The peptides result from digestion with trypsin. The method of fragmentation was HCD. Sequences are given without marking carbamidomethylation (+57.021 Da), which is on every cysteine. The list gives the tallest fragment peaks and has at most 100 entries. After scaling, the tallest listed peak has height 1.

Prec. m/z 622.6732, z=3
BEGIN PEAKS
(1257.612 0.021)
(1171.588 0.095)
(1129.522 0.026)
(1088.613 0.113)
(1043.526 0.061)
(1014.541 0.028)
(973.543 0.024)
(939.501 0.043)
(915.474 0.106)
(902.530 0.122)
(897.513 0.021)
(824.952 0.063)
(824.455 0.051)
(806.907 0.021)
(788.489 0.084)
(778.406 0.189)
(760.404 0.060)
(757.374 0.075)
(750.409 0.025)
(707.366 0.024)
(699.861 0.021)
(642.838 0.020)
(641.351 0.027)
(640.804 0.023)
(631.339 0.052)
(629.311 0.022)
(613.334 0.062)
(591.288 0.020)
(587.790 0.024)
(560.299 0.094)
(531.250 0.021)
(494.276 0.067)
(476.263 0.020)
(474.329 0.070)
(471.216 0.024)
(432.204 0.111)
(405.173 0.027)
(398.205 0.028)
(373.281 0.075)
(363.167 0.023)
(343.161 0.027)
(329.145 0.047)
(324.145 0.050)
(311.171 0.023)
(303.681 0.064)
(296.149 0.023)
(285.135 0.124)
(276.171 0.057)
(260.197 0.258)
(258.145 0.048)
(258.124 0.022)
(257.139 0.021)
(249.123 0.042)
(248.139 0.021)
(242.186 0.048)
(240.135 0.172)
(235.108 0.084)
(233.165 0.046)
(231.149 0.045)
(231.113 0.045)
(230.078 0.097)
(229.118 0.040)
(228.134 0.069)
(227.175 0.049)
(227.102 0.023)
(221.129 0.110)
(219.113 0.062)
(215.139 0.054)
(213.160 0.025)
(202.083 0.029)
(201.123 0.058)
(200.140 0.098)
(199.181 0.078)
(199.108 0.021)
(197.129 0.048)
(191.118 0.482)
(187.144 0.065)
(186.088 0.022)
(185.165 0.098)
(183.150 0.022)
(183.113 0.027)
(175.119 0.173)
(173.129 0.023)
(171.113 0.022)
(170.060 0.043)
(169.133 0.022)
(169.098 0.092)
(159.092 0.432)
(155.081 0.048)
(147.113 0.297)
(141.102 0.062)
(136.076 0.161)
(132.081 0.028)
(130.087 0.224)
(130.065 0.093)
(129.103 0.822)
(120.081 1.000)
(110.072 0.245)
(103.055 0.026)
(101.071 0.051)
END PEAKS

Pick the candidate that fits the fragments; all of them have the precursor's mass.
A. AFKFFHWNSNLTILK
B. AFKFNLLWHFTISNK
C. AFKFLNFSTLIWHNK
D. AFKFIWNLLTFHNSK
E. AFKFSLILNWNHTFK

A, namely AFKFFHWNSNLTILK.

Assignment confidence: 99%
Peak identities:
110.072: imm(H)
120.081: imm(F)
129.103: y1-H2O
130.087: y1-NH3
147.113: y1
159.092: imm(W)
187.144: y3++
191.118: a2
197.129: internal LT-H2O
199.181: internal IL-CO
200.140: internal NL-CO
202.083: internal NS
215.139: internal LT
219.113: b2
227.175: internal IL
228.134: internal NL
242.186: y2-H2O
257.139: internal FH-CO
260.197: y2
276.171: internal FK
285.135: internal FH
296.149: internal HW-CO
324.145: internal HW
373.281: y3
432.204: internal FFH
471.216: internal FHW
474.329: y4
476.263: b4-H2O
494.276: b4
531.250: b8-NH3++
560.299: internal KFFH
613.334: y10++
641.351: b5
750.409: a6
760.404: y12++
778.406: b6
788.489: y7
824.455: y13++
824.952: y13++ 13C
902.530: y8
1088.613: y9